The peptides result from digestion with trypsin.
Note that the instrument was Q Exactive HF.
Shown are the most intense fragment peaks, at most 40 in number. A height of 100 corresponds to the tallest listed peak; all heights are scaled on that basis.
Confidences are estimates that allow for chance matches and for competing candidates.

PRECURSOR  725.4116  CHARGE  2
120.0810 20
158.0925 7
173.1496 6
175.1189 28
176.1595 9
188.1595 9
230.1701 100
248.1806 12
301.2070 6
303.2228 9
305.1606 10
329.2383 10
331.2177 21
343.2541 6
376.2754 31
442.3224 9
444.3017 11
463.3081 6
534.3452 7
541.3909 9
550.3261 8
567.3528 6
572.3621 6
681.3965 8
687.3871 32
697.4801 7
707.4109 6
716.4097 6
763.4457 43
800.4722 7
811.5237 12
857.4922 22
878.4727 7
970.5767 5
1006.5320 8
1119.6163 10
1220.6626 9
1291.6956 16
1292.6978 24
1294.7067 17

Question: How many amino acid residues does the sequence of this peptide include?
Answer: It has 11 residues.

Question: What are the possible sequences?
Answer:
1. [TMT6plex]-TIQDLGIGTFR, probability 99%

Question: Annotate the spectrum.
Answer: 230.1701 is tag ion | 763.4457 is y7 | 687.3871 is b4 | 175.1189 is y1 | 857.4922 is b6 | 331.2177 is b1 | 120.0810 is imm(F) | 444.3017 is b2 | 1119.6163 is y10 | 305.1606 is y2-NH3 | 303.2228 is a1 | 1006.5320 is y9 | 878.4727 is y8 | 800.4722 is b5 | 158.0925 is y1-NH3 | 572.3621 is b3 | 716.4097 is prec-H2O²⁺ | 970.5767 is b7

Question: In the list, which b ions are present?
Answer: b1, b2, b3, b4, b5, b6 and b7.

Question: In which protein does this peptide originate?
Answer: Protein kinase AMP-activated non-catalytic subunit gamma 3 (PRKAG3, A0A9L0T535), residues 347 to 357.